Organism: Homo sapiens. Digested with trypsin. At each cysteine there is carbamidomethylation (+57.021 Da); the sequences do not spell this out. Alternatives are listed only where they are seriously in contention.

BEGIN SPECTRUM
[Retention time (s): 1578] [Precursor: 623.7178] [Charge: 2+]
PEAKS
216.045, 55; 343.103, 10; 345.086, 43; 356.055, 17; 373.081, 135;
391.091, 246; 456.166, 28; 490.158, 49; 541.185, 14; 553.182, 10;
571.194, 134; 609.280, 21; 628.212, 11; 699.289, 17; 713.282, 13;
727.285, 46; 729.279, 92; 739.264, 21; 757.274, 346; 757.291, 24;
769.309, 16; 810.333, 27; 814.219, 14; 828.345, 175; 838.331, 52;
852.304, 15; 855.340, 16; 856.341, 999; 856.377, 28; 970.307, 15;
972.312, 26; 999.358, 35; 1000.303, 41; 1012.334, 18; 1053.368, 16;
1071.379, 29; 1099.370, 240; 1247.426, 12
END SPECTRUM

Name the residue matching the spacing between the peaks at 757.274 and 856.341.
The distance between the peaks is 99.067, which fits the residue mass of valine (V), 99.068.

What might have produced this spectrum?
SCAHDWVY[Phospho]E 99%

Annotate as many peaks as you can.
int(VY[Phospho]) 343.103; y2-H2O 373.081; y2 391.091; b4 456.166; y3 490.158; b8-H2O(2+) 541.185; b5-H2O 553.182; b5 571.194; a6 729.279; b6-H2O 739.264; b6 757.274; a7 828.345; b7-H2O 838.331; b7 856.341; y7 999.358; a8 1071.379; b8 1099.370

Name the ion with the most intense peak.
m/z 856.341 represents b7, namely the first 7 residues (SCAHDWV), charge 1+.

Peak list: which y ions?
y2, y3 and y7.

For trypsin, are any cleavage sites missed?
None.

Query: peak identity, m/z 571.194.
The ion observed at m/z 571.194 is b5. It represents the first 5 residues (SCAHD), charge 1+.